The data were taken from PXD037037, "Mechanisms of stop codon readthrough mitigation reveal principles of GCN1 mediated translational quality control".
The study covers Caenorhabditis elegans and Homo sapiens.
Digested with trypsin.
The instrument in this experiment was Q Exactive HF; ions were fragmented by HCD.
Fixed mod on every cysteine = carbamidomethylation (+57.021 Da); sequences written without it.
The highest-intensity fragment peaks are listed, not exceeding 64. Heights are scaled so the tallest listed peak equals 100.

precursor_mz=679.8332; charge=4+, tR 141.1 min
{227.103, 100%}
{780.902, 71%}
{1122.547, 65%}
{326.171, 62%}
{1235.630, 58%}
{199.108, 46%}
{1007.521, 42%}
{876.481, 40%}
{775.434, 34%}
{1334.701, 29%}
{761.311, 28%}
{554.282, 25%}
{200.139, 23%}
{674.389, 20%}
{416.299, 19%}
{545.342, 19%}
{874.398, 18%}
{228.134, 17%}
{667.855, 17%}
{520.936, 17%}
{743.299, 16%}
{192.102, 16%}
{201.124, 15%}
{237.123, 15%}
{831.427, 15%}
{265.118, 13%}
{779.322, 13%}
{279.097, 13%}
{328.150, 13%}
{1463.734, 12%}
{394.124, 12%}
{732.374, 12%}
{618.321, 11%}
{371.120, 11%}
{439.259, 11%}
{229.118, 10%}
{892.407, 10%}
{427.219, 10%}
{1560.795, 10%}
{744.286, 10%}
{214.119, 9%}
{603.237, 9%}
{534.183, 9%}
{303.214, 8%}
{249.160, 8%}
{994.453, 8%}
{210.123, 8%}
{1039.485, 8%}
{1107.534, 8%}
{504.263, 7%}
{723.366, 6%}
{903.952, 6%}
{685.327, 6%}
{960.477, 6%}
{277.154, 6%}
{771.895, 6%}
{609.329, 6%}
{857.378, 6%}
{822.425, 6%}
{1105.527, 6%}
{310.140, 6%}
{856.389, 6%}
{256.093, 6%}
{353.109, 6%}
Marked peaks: 303.21 = y2 +RK | 416.30 = y3 +L | 545.34 = y4 +E | 674.39 = y5 +E | 775.43 = y6 +T | 876.48 = y7 +T | 1007.52 = y8 +M | 504.26 = y8++ | 1122.55 = y9 +D | 1235.63 = y10 +L | 618.32 = y10++ | 1334.70 = y11 +V | 667.86 = y11++ | 1463.73 = y12 +E | 732.37 = y12++ | 1560.80 = y13 +P | 780.90 = y13++ | 520.94 = y13+++ | 831.43 = y14++ +T | 228.13 = b2 +QV | 779.32 = b7 | 892.41 = b8 +L | 1105.53 = y9-NH3 | 723.37 = y12-H2O++ | 771.90 = y13-H2O++ | 822.43 = y14-H2O++ | 903.95 = y15-H2O++ | 210.12 = b2-H2O | 603.24 = b5-H2O | 761.31 = b7-H2O | 874.40 = b8-H2O | 200.14 = a2 | 199.11 = internal-TP | 201.12 = internal-EV-CO | 227.10 = internal-PE | 229.12 = internal-EV | 237.12 = internal-YT-CO | 249.16 = internal-LY-CO | 265.12 = internal-YT | 277.15 = internal-LY | 279.10 = internal-YD | 310.14 = internal-TPE-H2O | 326.17 = internal-PEV | 328.15 = internal-TPE | 394.12 = internal-YDD | 427.22 = internal-TPEV | 439.26 = internal-PEVL | 554.28 = internal-PEVLD | 685.33 = internal-PEVLDM
Putative IDs:
#1 QVYDDGTLYTPEVLDMTTEELRK (99%)
Modified residues: none
Error: +3.2 ppm
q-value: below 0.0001
Protein match: Large ribosomal subunit protein uL10 (rplp-0, Q93572)
Location: 191-213